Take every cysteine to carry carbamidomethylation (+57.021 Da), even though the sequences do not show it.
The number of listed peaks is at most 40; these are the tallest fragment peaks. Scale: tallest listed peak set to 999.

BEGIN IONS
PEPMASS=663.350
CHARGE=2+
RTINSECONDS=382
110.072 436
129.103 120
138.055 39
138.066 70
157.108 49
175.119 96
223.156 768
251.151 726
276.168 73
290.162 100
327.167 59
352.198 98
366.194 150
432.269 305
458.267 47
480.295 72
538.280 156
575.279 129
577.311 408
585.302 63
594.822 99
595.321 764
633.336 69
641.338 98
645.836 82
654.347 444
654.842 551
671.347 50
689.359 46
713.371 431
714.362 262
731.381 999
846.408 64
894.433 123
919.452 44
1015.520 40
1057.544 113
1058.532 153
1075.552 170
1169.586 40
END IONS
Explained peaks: y1 = 175.12 | y2 = 276.17 | y3 = 432.27 | y6 = 731.38 | y6²⁺ = 366.19 | y7 = 846.41 | y9 = 1075.55 | y9²⁺ = 538.28 | y10²⁺ = 594.82 | b2 = 251.15 | b3 = 352.20 | b4 = 480.30 | b5 = 595.32 | b8 = 894.43 | y1-H2O = 157.11 | y6-H2O = 713.37 | y9-H2O = 1057.54 | y9-NH3 = 1058.53 | b5-H2O = 577.31 | a2 = 223.16 | precursor-H2O²⁺ = 654.35 | precursor-NH3²⁺ = 654.84 | immonium H = 110.07
First choice: HITKDPSDRTR
Match probability: 99%
Elemental formula: C54H92N20O19
Theoretical neutral mass: 1324.6848 Da
Explained intensity: 84%
Backbone bonds with an ion: 8 of 10
Protein match: NADH-cytochrome b5 reductase 2 (CYB5R2, Q6BCY4)
Residues: 168-178
Observed mass: 1324.685 Da
Order taken from the database: P6-D8

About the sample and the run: The origin of the sample is Homo sapiens. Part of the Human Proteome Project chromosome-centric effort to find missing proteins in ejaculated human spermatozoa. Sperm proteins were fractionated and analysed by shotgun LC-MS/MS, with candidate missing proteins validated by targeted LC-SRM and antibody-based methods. Conditions of this sample: material: ejaculated spermatozoa. The proteins underwent trypsin digestion. For these spectra the fragmentation method was HCD.